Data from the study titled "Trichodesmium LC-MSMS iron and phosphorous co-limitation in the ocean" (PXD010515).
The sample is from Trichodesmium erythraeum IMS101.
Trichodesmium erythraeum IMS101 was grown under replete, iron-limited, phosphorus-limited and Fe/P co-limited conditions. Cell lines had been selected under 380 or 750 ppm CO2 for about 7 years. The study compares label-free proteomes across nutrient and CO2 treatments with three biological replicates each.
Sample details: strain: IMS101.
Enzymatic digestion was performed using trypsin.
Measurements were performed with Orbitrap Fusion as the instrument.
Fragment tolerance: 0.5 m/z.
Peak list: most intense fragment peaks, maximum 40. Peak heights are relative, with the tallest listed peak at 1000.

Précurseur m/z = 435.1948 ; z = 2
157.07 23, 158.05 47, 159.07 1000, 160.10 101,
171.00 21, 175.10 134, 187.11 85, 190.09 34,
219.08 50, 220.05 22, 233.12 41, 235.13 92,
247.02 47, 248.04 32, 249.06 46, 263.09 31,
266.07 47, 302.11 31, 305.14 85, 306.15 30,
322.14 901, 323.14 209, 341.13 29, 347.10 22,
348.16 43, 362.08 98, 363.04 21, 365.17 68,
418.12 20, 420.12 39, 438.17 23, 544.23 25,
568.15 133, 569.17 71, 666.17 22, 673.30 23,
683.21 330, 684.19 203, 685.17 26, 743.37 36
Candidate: SVDMDFR
Confidence: very strong
Monoisotopic mass: 868.3749 Da
Precursor error: +0.2 ppm
Explained intensity: 65%
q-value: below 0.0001
Source protein: Glucose-6-phosphate 1-dehydrogenase (zwf, Q118F3)
Location: 419-425
Organism: Trichodesmium erythraeum
Precursor neutral mass: 868.375 Da
Stretches of unproven order: S1-V2, M4-D5
Annotated peaks:
- y1, 175.10
- y2, 322.14
- y4, 568.15
- y5, 683.21
- b2, 187.11
- b3, 302.11
- y1-H2O, 157.07
- y1-NH3, 158.05
- y2-NH3, 305.14
- y3-NH3, 420.12
- y5-NH3, 666.17
- a2, 159.07